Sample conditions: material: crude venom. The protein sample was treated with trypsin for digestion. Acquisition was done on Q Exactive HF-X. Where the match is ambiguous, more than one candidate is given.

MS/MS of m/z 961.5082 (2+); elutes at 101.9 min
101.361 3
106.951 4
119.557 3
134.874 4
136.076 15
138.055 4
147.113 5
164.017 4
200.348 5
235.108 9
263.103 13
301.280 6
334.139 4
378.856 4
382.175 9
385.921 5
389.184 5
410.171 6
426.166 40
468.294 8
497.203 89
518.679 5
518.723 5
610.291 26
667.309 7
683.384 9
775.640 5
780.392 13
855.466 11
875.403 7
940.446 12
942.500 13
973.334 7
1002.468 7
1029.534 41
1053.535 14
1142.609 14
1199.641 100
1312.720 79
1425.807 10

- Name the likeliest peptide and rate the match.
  {"DFYAILGISSTASQHAIK": "99%"}

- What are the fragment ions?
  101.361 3 unknown
106.951 4 unknown
119.557 3 unknown
134.874 4 unknown
136.076 15 Y immonium
138.055 4 unknown
147.113 5 y(1)
164.017 4 unknown
200.348 5 unknown
235.108 9 a(2)
263.103 13 b(2)
301.280 6 unknown
334.139 4 unknown
378.856 4 unknown
382.175 9 FYA internal
385.921 5 unknown
389.184 5 unknown
410.171 6 unknown
426.166 40 b(3)
468.294 8 y(4)
497.203 89 b(4)
518.679 5 unknown
518.723 5 unknown
610.291 26 b(5)
667.309 7 unknown
683.384 9 y(6)
775.640 5 unknown
780.392 13 b(7)
855.466 11 y(8)
875.403 7 unknown
940.446 12 unknown
942.500 13 y(9)
973.334 7 unknown
1002.468 7 unknown
1029.534 41 y(10)
1053.535 14 unknown
1142.609 14 y(11)
1199.641 100 y(12)
1312.720 79 y(13)
1425.807 10 y(14)